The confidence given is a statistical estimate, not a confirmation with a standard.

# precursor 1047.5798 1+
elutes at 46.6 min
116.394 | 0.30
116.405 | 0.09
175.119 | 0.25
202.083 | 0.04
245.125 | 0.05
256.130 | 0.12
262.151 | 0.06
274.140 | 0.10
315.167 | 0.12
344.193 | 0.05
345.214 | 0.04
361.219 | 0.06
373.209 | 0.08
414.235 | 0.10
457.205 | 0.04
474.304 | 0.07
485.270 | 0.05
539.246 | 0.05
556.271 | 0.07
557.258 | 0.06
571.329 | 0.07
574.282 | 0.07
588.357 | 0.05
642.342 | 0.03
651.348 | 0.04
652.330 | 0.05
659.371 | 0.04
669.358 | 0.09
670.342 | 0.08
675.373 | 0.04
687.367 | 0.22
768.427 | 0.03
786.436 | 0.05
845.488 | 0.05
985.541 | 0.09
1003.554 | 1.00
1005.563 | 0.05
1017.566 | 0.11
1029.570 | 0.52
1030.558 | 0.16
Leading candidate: TNSLGTIVSR
Posterior probability: 90%
Formula: C43H78N14O16
Calculated monoisotopic mass: 1046.5720 Da
Intensity explained: 42%
Backbone bonds with an ion: 4 of 9
Neutral mass: 1046.573 Da
Fragment annotation:
175.119,y(1)+
262.151,y(2)+
361.219,y(3)+
474.304,y(4)+
574.282,b(6)+
687.367,b(7)+
786.436,b(8)+
556.271,b(6)-H2O+
557.258,b(6)-NH3+
669.358,b(7)-H2O+
670.342,b(7)-NH3+
768.427,b(8)-H2O+
659.371,a(7)+
1029.570,p-H2O+
1030.558,p-NH3+
315.167,internal NSL

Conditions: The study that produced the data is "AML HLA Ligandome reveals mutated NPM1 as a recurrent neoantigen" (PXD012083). The sample comes from Homo sapiens. Conditions of this sample: clinical group: acute myeloid leukemia; extract: HLA-bound peptides (immunoprecipitation). Keep in mind that nobody digested this sample with a protease before measuring it. Fragment ions were generated by HCD.